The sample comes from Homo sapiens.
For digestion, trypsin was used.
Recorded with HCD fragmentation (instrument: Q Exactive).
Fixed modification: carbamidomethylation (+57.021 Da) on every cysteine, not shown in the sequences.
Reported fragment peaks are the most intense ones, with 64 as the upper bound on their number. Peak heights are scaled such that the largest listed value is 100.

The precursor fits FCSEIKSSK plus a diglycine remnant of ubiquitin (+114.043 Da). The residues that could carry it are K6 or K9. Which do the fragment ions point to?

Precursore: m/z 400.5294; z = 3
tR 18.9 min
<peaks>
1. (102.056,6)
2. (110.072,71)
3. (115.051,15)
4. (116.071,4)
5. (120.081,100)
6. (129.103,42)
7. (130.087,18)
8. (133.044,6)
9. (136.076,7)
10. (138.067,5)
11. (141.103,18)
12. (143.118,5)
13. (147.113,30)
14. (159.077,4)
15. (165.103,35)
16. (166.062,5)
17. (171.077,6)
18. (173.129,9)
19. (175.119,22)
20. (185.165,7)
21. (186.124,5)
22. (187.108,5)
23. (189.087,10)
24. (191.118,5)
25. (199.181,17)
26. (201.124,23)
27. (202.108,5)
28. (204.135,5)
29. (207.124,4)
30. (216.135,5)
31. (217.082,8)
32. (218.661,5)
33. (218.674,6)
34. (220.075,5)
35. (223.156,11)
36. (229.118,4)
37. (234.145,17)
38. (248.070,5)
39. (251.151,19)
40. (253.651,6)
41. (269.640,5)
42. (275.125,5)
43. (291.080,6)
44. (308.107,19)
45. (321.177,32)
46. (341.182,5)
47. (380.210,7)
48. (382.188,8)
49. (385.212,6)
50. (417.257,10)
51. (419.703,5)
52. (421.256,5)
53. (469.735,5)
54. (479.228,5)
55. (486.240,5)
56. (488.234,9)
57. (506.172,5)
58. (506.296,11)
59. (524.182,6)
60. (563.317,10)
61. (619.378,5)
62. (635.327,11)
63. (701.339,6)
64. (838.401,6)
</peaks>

For y1 at 147.113, y2 at 234.145 and y3 at 321.177, K6 gives a match and placement on K9 gives none. The modification is placed on K6, which gives FCSEIK[GG]SSK.

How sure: 99%
Fragment assignments: [(120.081, "Imm-F"), (129.103, "y1-H2O"), (321.177, "y3"), (147.113, "y1"), (308.107, "b2"), (130.087, "y1-NH3"), (234.145, "y2"), (563.317, "y4"), (133.044, "Imm-C(cam)"), (102.056, "Imm-E"), (524.182, "b4"), (216.135, "y2-H2O"), (506.172, "b4-H2O")]